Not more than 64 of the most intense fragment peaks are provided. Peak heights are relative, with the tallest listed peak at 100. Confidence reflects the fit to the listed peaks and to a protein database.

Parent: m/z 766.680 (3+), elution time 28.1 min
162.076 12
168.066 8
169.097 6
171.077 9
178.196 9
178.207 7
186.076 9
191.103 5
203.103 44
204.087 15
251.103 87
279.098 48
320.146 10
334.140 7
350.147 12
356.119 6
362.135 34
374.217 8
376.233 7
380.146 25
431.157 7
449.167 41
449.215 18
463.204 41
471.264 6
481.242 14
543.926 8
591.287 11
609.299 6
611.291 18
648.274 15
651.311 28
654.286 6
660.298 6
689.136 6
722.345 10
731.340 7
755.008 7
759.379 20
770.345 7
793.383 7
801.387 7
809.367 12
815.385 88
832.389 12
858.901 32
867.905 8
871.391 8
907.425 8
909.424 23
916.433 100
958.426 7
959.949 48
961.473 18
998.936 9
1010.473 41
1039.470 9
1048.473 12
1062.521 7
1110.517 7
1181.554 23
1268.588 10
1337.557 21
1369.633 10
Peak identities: 203.103 y2 | 651.311 y6 | 722.345 y7 | 793.383 y8 | 961.473 y10 | 481.242 y10^2+ | 1062.521 y11 | 832.389 y17^2+ | 867.905 y18^2+ | 916.433 y19^2+ | 959.949 y20^2+ | 1010.473 y21^2+ | 279.098 b2 | 380.146 b3 | 1337.557 b13 | 998.936 b20^2+ | 1048.473 b21^2+ | 858.901 y18-18^2+ | 907.425 y19-18^2+ | 362.135 b3-18 | 449.167 b4-18 | 1039.470 b21-18^2+ | 251.103 a2 | 169.097 int(PA) | 350.147 int(PHD) | 449.215 int(PHDV)
Rank 1: DYTSPAGSARDDTPAAAPHDVPS
Match confidence: confident
Other possibilities: none close
Elemental formula: C96H144N28O38
Calculated mass: 2297.0196 Da
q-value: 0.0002

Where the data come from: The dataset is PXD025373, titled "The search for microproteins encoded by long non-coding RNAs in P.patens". The sample under study is from Physcomitrium patens. Conditions of this sample: material: gametophore; extract: endogenous peptides. Keep in mind that nobody digested this sample with a protease before measuring it. The instrument in this experiment was Q Exactive HF; ions were fragmented by HCD.